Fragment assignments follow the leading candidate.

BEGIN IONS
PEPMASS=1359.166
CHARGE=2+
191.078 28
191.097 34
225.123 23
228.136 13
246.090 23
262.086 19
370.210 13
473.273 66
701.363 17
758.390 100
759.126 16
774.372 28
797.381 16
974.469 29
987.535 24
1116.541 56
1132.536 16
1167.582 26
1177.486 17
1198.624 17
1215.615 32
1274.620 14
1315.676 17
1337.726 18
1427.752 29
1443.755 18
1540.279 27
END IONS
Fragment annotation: y_4+ = 473.273 | y_6+ +PM = 701.363 | y_7+ +G = 758.390 | y_9+ +TD = 974.469 | y_11+ +AA = 1116.541 | y_12+ +V = 1215.615 | y_14+ +LV = 1427.752 | b_2+ +NM(ox) = 262.086 | b_12+ = 1177.486
Peptide call: NM(ox)ITGAAQMDGAILVVAATDGPMPQTK (prob. 0.50) / NMITGAAQM(ox)DGAILVVAATDGPMPQTK (prob. 0.40)
Protein match: Elongation factor Tu (tuf2, A0ABY3Z539)
Residues: 93-119
Observed mass: 2716.317 Da

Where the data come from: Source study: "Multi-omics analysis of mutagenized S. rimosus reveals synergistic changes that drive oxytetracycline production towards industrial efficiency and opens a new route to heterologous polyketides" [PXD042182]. The sample is from Streptomyces rimosus subsp. rimosus. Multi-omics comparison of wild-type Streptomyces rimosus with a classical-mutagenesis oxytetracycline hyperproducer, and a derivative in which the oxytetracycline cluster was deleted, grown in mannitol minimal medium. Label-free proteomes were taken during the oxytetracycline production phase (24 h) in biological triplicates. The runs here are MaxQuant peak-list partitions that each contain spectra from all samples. Sample conditions: material: cells. The protein sample was treated with trypsin for digestion. Instrument used: Q Exactive HF. Fragment m/z values are singly charged equivalents where a charge could be assigned, and as recorded otherwise.